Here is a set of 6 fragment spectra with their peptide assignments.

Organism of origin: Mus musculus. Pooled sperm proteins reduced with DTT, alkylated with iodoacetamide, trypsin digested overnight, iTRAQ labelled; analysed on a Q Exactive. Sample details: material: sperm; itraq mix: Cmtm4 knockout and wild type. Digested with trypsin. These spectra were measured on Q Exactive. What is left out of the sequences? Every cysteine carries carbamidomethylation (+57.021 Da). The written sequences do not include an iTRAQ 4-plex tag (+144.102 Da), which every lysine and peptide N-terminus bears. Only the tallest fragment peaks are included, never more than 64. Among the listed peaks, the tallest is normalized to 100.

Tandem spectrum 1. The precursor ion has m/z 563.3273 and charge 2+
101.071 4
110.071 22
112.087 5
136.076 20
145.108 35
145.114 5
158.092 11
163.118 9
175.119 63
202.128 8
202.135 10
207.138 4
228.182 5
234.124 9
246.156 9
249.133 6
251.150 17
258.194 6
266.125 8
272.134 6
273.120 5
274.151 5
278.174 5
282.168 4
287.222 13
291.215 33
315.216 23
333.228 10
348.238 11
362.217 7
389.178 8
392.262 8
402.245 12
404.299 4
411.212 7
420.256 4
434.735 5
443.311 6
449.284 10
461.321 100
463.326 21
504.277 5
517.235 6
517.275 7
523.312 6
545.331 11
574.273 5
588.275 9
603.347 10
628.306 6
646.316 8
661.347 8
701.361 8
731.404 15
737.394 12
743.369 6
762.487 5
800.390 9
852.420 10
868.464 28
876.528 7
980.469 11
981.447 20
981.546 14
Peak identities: {"Q immonium": 101.071, "H immonium": 110.071, "R-NH3 immonium": 112.087, "tag ion": 145.108, "y1-NH3": 158.092, "y1": 175.119, "b1": 258.194, "y2-H2O": 272.134, "y2-NH3": 273.120, "y7^2+": 434.735, "y4": 504.277, "b3": 523.312, "y5": 603.347, "y6": 731.404, "y7": 868.464}
Best match: IHQVLTDR [0.99]
Theoretical neutral mass: 1124.6424 Da
Precursor mass error: -2.1 ppm
Explained intensity: 29%
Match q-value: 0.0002

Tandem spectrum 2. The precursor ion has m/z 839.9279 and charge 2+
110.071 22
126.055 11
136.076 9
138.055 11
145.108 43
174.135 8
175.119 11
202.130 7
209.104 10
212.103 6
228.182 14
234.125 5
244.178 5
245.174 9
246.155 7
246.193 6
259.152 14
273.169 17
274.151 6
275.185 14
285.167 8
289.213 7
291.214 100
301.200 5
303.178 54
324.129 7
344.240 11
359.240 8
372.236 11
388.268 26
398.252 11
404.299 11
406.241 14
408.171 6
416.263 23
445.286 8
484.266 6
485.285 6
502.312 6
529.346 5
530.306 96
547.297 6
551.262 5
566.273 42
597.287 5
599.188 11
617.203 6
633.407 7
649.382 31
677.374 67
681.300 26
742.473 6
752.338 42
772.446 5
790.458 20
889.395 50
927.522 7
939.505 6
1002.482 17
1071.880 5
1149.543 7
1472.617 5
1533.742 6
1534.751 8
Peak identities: {"H immonium": 110.071, "tag ion": 145.108, "a1": 174.135, "b1": 202.130, "internal HA": 209.104, "a2": 275.185, "b2-H2O": 285.167, "y1": 291.214, "b2": 303.178, "internal HAD": 324.129, "a3": 388.268, "b3-H2O": 398.252, "y2": 406.241, "b3": 416.263, "a4": 502.312, "b4": 530.306, "y3": 566.273, "a5": 649.382, "b5": 677.374, "y4": 681.300, "y5": 752.338, "b6-H2O": 772.446, "b6": 790.458, "y6": 889.395, "b7": 927.522, "y7": 1002.482, "y8": 1149.543}
Best match: GTINFLHADCDK [0.99]
Theoretical neutral mass: 1677.8388 Da
Precursor mass error: +1.4 ppm
Explained intensity: 72%
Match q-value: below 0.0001
Taxon: Mus musculus

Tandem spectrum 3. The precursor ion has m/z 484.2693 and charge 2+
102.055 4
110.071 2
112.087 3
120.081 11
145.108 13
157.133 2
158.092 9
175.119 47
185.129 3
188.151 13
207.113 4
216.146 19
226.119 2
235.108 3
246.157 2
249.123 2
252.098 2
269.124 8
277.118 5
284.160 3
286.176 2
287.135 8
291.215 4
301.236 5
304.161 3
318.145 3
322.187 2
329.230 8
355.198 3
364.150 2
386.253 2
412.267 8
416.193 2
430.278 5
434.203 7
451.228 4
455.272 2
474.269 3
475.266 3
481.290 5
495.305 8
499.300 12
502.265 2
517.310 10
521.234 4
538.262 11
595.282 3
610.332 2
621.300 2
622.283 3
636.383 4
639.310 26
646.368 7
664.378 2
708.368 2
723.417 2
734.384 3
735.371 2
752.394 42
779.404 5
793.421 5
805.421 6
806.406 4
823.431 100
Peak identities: {"E immonium": 102.055, "R-NH3 immonium": 112.087, "F immonium": 120.081, "tag ion": 145.108, "y1-NH3": 158.092, "y1": 175.119, "a1": 188.151, "internal SF-CO": 207.113, "b1": 216.146, "internal SF": 235.108, "internal FE-CO": 249.123, "internal FE": 277.118, "y2-NH3": 287.135, "a2": 301.236, "y2": 304.161, "b2": 329.230, "internal SFE": 364.150, "b3-H2O": 412.267, "b3": 430.278, "y3-NH3": 434.203, "y3": 451.228, "precursor-H2O^2+": 475.266, "b4-H2O": 499.300, "b4": 517.310, "y4-NH3": 521.234, "y4": 538.262, "y5-H2O": 621.300, "y5-NH3": 622.283, "a5": 636.383, "y5": 639.310, "b5-H2O": 646.368, "b5": 664.378, "y6-H2O": 734.384, "y6-NH3": 735.371, "y6": 752.394, "b6": 793.421}
Best match: ALTSFER [0.99]
Theoretical neutral mass: 966.5256 Da
Precursor mass error: -1.6 ppm
Explained intensity: 64%
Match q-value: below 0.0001
Taxon: Mus musculus

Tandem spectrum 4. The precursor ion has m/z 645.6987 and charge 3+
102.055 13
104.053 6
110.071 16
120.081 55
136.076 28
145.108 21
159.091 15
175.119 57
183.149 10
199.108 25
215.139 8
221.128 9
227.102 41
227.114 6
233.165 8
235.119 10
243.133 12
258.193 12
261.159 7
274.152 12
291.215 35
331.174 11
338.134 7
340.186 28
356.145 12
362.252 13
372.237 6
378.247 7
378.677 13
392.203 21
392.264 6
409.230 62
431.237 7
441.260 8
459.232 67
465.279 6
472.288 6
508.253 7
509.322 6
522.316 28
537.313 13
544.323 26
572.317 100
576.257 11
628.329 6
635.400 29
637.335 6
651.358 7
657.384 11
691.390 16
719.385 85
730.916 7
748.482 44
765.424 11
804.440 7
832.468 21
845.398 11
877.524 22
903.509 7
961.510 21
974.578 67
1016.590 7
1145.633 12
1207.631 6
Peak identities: {"E immonium": 102.055, "H immonium": 110.071, "F immonium": 120.081, "tag ion": 145.108, "y1": 175.119, "internal EP-CO": 199.108, "internal LE-CO": 215.139, "internal EP": 227.102, "internal LF-CO": 233.165, "internal PH": 235.119, "internal LE": 243.133, "internal LF": 261.159, "b2": 331.174, "internal EPE-H2O": 338.134, "internal LEP": 340.186, "internal EPE": 356.145, "y3-NH3": 392.203, "y3": 409.230, "a3": 431.237, "b3": 459.232, "y4": 522.316, "a4": 544.323, "b4": 572.317, "y5": 635.400, "a5": 691.390, "b5": 719.385, "y6": 748.482, "b6": 832.468, "y7": 877.524, "b7": 961.510, "y8": 974.578}
Best match: GEQLFLEPELIIPHR [0.99]
Theoretical neutral mass: 1934.0747 Da
Precursor mass error: -0.2 ppm
Explained intensity: 74%
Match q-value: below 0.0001
Taxon: Mus musculus

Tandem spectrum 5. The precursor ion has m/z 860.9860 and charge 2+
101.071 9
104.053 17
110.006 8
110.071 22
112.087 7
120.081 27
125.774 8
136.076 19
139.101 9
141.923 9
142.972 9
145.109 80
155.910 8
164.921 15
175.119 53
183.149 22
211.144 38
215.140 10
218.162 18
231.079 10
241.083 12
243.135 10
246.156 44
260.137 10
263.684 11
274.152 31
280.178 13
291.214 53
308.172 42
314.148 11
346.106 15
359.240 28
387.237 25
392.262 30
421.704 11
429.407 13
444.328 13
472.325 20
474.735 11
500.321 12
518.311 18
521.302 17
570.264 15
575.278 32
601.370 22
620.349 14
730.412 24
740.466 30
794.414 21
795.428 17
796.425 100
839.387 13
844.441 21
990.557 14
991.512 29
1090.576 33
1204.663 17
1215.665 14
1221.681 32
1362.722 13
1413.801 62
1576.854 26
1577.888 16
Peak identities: {"H immonium": 110.071, "R-NH3 immonium": 112.087, "F immonium": 120.081, "Y immonium": 136.076, "tag ion": 145.109, "y1": 175.119, "a1": 280.178, "b1": 308.172, "b3": 518.311, "y6": 620.349, "y8": 844.441, "y9": 991.512, "y10": 1090.576, "y13": 1413.801}
Best match: YPLIVFSHGLGAFR [0.99]
Theoretical neutral mass: 1719.9582 Da
Precursor mass error: -0.5 ppm
Explained intensity: 31%
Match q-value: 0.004
Taxon: Mus musculus

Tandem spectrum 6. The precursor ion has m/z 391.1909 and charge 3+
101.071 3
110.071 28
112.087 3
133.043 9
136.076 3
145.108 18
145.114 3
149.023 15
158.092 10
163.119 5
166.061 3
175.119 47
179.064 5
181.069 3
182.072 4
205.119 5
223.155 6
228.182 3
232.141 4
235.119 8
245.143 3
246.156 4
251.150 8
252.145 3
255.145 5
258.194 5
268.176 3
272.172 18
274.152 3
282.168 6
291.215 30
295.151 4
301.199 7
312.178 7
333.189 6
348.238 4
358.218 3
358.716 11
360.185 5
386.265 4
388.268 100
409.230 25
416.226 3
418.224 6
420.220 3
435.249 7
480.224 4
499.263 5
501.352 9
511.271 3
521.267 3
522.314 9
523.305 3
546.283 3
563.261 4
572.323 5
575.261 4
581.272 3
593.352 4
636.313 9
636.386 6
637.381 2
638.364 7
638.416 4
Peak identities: {"Q immonium": 101.071, "H immonium": 110.071, "R-NH3 immonium": 112.087, "C(cam) immonium": 133.043, "tag ion": 145.108, "y1-NH3": 158.092, "y1": 175.119, "y3^2+": 205.119, "b1": 258.194, "y2-NH3": 295.151, "y2": 312.178, "y3": 409.230, "b2": 418.224, "b3": 546.283}
Best match: ICQGCPHR [0.99]
Theoretical neutral mass: 1170.5508 Da
Precursor mass error: +0.0 ppm
Explained intensity: 31%
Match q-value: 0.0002